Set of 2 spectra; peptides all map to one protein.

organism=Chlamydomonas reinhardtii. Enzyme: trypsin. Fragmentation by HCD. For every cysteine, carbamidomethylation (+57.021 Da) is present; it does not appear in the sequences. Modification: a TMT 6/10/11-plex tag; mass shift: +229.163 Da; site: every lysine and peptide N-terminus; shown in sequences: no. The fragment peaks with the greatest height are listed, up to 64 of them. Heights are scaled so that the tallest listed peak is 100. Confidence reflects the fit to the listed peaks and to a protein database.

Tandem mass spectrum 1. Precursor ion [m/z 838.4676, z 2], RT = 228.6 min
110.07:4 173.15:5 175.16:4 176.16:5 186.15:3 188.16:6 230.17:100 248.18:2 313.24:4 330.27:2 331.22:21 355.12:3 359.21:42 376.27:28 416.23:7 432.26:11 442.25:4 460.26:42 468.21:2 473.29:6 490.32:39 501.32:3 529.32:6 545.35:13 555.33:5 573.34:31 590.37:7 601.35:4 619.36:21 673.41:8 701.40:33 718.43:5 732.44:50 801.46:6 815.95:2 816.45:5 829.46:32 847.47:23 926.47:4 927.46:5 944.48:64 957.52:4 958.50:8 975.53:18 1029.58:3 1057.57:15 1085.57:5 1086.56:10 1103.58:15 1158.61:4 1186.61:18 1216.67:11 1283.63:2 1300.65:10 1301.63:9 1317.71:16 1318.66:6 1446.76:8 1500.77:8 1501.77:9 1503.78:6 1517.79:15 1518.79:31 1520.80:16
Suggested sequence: ETLQQDLENK
Posterior probability: 99%
Matched peaks: 230.17 (whole tag), 944.48 (b6), 732.44 (y4), 359.21 (b1), 460.26 (b2), 490.32 (y2), 701.40 (b4), 829.46 (b5), 573.34 (b3), 376.27 (y1), 847.47 (y5), 619.36 (y3), 331.22 (a1), 975.53 (y6), 1186.61 (b8), 1317.71 (y9), 1057.57 (b7), 1103.58 (y7), 545.35 (a3), 1216.67 (y8), 432.26 (a2), 1300.65 (b9), 1086.56 (y7-NH3), 673.41 (a4), 958.50 (y6-NH3), 473.29 (y2-NH3), 801.46 (a5), 555.33 (b3-H2O), 927.46 (b6-NH3), 1085.57 (y7-H2O), 442.25 (b2-H2O), 1158.61 (a8), 601.35 (y3-H2O), 957.52 (y6-H2O), 926.47 (b6-H2O), 1029.58 (a7), 1283.63 (b9-NH3)

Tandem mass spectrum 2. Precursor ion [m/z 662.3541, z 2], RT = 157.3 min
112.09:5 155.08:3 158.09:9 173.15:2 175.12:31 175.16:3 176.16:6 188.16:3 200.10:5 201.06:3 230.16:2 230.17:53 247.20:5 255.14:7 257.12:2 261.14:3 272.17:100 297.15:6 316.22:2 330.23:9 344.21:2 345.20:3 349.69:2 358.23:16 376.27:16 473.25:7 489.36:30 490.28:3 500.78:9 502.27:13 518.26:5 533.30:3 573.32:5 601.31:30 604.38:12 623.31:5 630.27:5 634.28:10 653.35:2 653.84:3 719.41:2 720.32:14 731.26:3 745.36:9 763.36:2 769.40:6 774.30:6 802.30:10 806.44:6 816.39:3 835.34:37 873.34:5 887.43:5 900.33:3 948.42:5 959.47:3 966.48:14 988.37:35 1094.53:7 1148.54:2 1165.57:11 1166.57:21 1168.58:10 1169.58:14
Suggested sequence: QCSDDLK
Posterior probability: 99%
Matched peaks: 230.17 (whole tag), 835.34 (b5), 489.36 (y2), 358.23 (b1), 376.27 (y1), 966.48 (y6), 720.32 (b4), 604.38 (y3), 330.23 (a1), 806.44 (y5), 518.26 (b2), 948.42 (b6), 653.84 (prec-NH3++), 719.41 (y4), 653.35 (prec-H2O++)

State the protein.
Dynein gamma chain, flagellar outer arm (ODA2, Q39575).